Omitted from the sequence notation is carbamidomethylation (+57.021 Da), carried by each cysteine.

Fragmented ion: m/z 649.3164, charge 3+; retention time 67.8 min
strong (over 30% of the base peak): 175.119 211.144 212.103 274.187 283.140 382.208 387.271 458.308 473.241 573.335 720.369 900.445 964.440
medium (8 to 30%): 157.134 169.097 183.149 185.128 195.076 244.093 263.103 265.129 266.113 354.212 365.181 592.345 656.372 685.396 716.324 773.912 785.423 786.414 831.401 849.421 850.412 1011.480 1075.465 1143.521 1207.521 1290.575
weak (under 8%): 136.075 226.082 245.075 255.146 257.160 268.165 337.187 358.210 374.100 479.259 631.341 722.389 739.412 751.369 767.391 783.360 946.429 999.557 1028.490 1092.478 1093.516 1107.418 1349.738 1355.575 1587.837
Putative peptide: NPAVPLFDQDEM(ox)DAIVR
Confidence: confident, 99%
Runners-up: none
Elemental formula: C84H132N22O29S; Calculated mass: 1944.9251 Da; Share of listed intensity explained: 85%; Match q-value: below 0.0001; From protein: Amidohydrolase-related domain-containing protein (SMACR_05765, A0A8S8ZPP5); Taxon: Sordaria macrospora; Stretches of unproven order: N1-P2, D8-Q9
Fragment matches: 157.13 -> int. AI-CO; 169.10 -> int. PA; 175.12 -> y1; 183.15 -> int. PL-CO; 185.13 -> int. AI; 195.08 -> b2-NH3; 211.14 -> int. PL; 212.10 -> b2; 244.09 -> int. DQ; 245.08 -> int. DE; 255.15 -> a3; 257.16 -> y2-NH3; 263.10 -> int. FD; 265.13 -> b3-H2O; 266.11 -> b3-NH3; 268.17 -> int. PAV; 274.19 -> y2; 283.14 -> b3; 354.21 -> a4; 358.21 -> int. PLF; 365.18 -> b4-NH3; 382.21 -> b4; 387.27 -> y3; 458.31 -> y4; 473.24 -> int. PLFD; 479.26 -> b5; 573.34 -> y5; 592.35 -> b6; 656.37 -> y6-CH4SO; 716.32 -> int. PLFDQD; 720.37 -> y6; 722.39 -> b7-NH3; 739.41 -> b7; 831.40 -> y7-H2O; 849.42 -> y7; 900.45 -> y8-CH4SO; 946.43 -> y8-H2O; 964.44 -> y8; 1075.47 -> y9-NH3; 1143.52 -> y10-CH4SO; 1207.52 -> y10

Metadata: The analysed material came from Sordaria macrospora. Recorded for this sample: strain: R19027 (wild type); genotype: wild type; genome: PRJNA391581; material: mycelium; time: 7 days; medium: BMM liquid medium; method: trypsin digestion, pH 8. The enzyme used for digestion was trypsin.